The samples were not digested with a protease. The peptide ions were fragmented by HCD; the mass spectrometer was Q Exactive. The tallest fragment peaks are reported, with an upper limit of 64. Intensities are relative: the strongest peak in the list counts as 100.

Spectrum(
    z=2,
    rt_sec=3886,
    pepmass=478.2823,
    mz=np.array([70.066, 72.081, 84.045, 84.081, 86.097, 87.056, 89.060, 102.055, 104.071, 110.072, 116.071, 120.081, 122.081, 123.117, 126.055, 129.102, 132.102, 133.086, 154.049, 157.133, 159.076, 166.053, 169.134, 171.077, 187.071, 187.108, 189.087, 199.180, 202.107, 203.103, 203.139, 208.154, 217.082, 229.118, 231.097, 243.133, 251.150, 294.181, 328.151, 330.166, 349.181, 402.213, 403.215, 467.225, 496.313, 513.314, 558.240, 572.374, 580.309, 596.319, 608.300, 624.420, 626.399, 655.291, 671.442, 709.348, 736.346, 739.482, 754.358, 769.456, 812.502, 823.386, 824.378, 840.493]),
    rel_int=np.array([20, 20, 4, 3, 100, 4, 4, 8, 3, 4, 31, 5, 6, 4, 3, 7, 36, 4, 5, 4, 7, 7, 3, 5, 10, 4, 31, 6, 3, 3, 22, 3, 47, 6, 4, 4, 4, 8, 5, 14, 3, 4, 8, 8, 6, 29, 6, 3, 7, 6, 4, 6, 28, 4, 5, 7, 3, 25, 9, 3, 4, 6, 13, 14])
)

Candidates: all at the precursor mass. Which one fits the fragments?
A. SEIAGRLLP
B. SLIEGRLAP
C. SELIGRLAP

Option: C; peptide: SELIGRLAP. b and y ions that find a matching peak: 6 for A, 5 for B and 9 for C.

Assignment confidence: very strong
Fragment ions: y1 116.071, y2 187.108, y5 513.314, y6 626.399, y7 739.482, b2 217.082, b3 330.166, b7 769.456, b8 840.493, a2 189.087, a8 812.502, internal EL 243.133, P immonium 70.066, E-H2O immonium 84.045, L/I immonium 86.097, E immonium 102.055
Likely interfering peptide: TETEPPVAL, charge 2, m/z 478.75; its peaks: y1 132.102, y2 203.139, b2 231.097, y5 496.313, b5 558.240, b6 655.291, b7 754.358